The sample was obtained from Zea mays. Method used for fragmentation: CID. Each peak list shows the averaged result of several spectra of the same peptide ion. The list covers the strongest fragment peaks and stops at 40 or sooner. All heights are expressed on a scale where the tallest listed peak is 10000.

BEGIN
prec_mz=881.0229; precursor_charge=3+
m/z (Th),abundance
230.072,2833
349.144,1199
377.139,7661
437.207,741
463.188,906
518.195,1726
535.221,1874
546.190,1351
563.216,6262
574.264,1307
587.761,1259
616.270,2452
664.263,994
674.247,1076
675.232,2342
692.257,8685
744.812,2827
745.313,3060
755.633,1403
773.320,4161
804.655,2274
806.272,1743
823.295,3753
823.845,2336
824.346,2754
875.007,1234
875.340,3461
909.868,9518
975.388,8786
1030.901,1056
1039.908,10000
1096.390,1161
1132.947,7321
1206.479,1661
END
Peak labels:
437.21 → y3
574.26 → y4
587.76 → y9^2
616.27 → y10^2
744.81 → y12^2
773.32 → y13^2
823.85 → y14^2
909.87 → y16^2
975.39 → y17^2
1039.91 → y18^2
1132.95 → y19^2
755.63 → y19^3
1206.48 → y20^2
804.66 → y20^3
230.07 → b2
377.14 → b3
563.22 → b4
692.26 → b5
823.30 → b6
1096.39 → b9
1030.90 → y18-H2O^2
546.19 → b4-NH3
674.25 → b5-H2O
675.23 → b5-NH3
806.27 → b6-NH3
349.14 → a3
535.22 → a4
664.26 → a5
875.01 → prec-H2O^3
875.34 → prec-NH3^3
463.19 → int(FWE)
745.31 → y12^2 isotope
824.35 → y14^2 isotope
Sequence: DNFWEMGDTGPC(cam)GPC(cam)TEIHFDR
Assignment confidence: 99%
Mods: carbamidomethylation on C12 and carbamidomethylation on C15
Chemical formula: C112H157N31O38S3
Theoretical neutral mass: 2640.0468 Da
Bonds covered: 12 of 21
Order not fixed by the main ion series: D1-N2, G7-D8, P11-C12, P14-I18, F20-R22